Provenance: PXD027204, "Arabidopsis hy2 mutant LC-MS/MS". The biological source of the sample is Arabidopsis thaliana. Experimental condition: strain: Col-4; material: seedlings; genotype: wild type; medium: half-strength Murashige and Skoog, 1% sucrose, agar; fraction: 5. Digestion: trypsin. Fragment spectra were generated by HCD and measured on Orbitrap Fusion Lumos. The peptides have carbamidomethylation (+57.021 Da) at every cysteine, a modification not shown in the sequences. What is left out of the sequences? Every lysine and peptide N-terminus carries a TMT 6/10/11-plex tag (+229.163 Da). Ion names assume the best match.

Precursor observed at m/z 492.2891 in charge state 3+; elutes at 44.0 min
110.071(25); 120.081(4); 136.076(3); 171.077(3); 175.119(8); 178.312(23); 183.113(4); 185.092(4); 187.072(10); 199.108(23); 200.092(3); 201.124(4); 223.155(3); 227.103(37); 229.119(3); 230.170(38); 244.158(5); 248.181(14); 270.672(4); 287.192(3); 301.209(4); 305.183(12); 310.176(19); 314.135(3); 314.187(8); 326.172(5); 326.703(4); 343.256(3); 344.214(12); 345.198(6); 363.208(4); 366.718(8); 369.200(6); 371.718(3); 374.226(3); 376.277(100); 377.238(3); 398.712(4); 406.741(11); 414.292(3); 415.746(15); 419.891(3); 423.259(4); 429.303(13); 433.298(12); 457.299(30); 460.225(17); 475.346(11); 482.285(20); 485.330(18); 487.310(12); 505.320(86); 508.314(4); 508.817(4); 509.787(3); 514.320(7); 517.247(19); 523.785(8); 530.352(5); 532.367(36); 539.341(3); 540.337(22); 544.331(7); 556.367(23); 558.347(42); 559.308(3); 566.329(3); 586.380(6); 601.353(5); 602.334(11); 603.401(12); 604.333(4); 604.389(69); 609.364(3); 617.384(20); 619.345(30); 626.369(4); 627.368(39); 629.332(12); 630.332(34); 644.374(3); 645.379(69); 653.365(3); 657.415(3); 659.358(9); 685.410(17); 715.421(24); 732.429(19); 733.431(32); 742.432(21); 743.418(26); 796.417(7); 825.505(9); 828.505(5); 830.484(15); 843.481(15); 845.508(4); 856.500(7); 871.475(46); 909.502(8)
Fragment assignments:
mz,ion
185.09,internal-SP
199.11,internal-PE-CO
201.12,internal-EV-CO
227.10,internal-PE
229.12,internal-EV
230.17,tag ion
244.16,y2-H2O²⁺
287.19,b1
314.14,internal-SPE
326.17,internal-PEV
344.21,b2
376.28,y1
406.74,y5-H2O²⁺
415.75,y5²⁺
429.30,a3
457.30,b3
487.31,y2-H2O
505.32,y2
509.79,y7²⁺
530.35,a4
540.34,b4-H2O
558.35,b4
566.33,y8²⁺
586.38,y3-H2O
604.39,y3
617.38,a5
627.37,b5-H2O
645.38,b5
715.42,y4-H2O
733.43,y4
742.43,b6
830.48,y5
843.48,a7
871.48,b7
Top candidate: GGLTSPEVEK [0.99]
Modifications: only the fixed ones
Chemical formula: C59[13C]8H113N13[15N]2O21
Cleavages seen: 9 of 9
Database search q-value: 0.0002
Precursor neutral mass: 1473.845 Da